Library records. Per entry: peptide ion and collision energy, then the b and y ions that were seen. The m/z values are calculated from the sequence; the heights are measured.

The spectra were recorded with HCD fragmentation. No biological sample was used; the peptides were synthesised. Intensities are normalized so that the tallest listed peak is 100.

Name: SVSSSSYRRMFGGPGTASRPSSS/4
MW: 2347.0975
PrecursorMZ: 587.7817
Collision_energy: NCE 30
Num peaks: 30
106.050 4 y_1
187.108 12 b_2
193.082 1 y_2
274.140 1 b_3
310.654 1 y_6++
346.172 1 y_7++
377.167 2 y_4
396.696 1 y_8++
473.733 1 y_10++
533.268 2 y_5
571.275 1 b_10++
620.300 16 y_6
634.308 1 y_18+++
657.987 4 b_19+++
663.318 2 y_19+++
669.809 1 y_14++
690.338 1 b_20+++
691.337 8 y_7
692.329 10 y_20+++
701.830 8 b_13++
719.348 3 b_21+++
721.340 100 y_21+++
748.359 6 b_22+++
750.357 1 b_14++
754.362 2 y_22+++
778.867 8 b_15++
792.385 1 y_8
829.391 5 b_16++
849.406 2 y_9
864.910 1 b_17++

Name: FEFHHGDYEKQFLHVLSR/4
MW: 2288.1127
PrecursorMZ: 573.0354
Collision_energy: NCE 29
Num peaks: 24
175.119 19 y_1
262.151 8 y_2
277.118 54 b_2
306.185 26 y_5++
375.235 31 y_3
435.680 10 b_7++
473.930 38 y_11+++
474.303 31 y_4
531.279 18 y_13+++
576.965 69 y_14+++
581.733 12 b_9++
605.946 21 b_14+++
611.362 54 y_5
622.652 39 y_15+++
638.969 10 b_15+++
671.674 100 y_16+++
714.689 54 y_17+++
755.326 7 b_6
796.415 25 y_13++
839.886 9 b_13++
864.944 40 y_14++
870.353 17 b_7
871.515 15 y_7
908.416 13 b_14++

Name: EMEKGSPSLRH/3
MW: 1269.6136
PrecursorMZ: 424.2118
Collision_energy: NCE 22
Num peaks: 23
156.077 30 y_1
156.593 1 y_2++
213.135 5 y_3++
261.090 5 b_2
305.177 100 y_5++
312.178 14 y_2
331.644 1 b_6++
348.693 5 y_6++
377.204 18 y_7++
380.171 1 b_7++
390.133 1 b_3
423.687 1 b_8++
425.262 39 y_3
441.251 29 y_8++
505.773 62 y_9++
512.294 47 y_4
558.279 20 b_10++
571.293 22 y_10++
609.347 35 y_5
662.281 12 b_6
696.379 1 y_6
753.400 6 y_7
846.366 1 b_8